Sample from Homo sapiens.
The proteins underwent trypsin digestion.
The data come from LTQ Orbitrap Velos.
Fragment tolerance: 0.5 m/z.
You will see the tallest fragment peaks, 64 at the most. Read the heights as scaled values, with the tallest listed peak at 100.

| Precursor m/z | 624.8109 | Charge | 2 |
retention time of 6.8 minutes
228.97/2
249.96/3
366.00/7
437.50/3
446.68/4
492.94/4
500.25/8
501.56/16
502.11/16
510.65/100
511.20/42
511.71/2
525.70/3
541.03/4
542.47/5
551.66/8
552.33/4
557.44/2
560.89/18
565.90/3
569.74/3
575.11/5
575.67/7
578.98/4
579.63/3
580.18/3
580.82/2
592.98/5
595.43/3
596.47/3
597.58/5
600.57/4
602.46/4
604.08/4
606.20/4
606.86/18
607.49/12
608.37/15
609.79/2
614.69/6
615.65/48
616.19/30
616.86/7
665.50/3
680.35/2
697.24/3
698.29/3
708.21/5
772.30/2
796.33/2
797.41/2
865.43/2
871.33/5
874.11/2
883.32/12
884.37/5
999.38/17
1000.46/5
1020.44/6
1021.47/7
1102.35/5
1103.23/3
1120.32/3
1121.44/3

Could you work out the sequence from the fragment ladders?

The precursor at m/z 624.8109 with charge 2+ has a neutral mass of 1247.607 Da.

y fragments, read from the C-terminus, starting with one water and one proton (19.018):
y2 249.96: +230.94 = tentatively C + K/Q, order unknown
y(n) 697.24: +447.28 = residues left unassigned
y(n) 796.33: +99.09 = V
y(n) 883.32: +86.99 = S
y(n) 1020.44: +137.12 = H
Delta mass, final y ion to intact peptide (MH+): 228.17 = tentatively D + L/I, or E + V, or M + P, or N + N, order unknown

Take a proton (1.007) as the start and read the b series from the N-terminus:
b2 228.97: +227.96 = tentatively D + L/I, or E + V, or M + P, or N + N, order unknown
b3 366.00: +137.03 = H
b(n) 708.21: +342.21 = tentatively R + W, order unknown
b(n) 871.33: +163.12 = Y
b(n) 999.38: +128.05 = K/Q
b(n) 1102.35: +102.97 = C
Spacing between the final b ion and MH+ minus water: 128.25 = K/Q

Between the cleavages of b 708.21 and y 697.24, by the precursor mass: 155.83 = R

Putting the steps together: [227.96 Da]HSVRY(K/Q)C(K/Q). This is not a full sequence.

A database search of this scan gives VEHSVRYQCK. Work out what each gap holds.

- VE: calculated 228.111, observed 227.96
Calculated mass 1247.608 Da; observed 1247.607 Da.

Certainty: confident, 99%
Marked peaks: 510.65 = y8(2+), 615.65 = precursor-H2O(2+), 999.38 = b8, 501.56 = y8-H2O(2+), 883.32 = y7, 500.25 = b8(2+), 366.00 = b3, 1020.44 = y8, 884.37 = y7 isotope, 708.21 = b6, 871.33 = b7, 1000.46 = b8 isotope, 1102.35 = b9, 697.24 = y5, 249.96 = y2, 1103.23 = b9 isotope, 796.33 = y6, 865.43 = y7-H2O, 228.97 = b2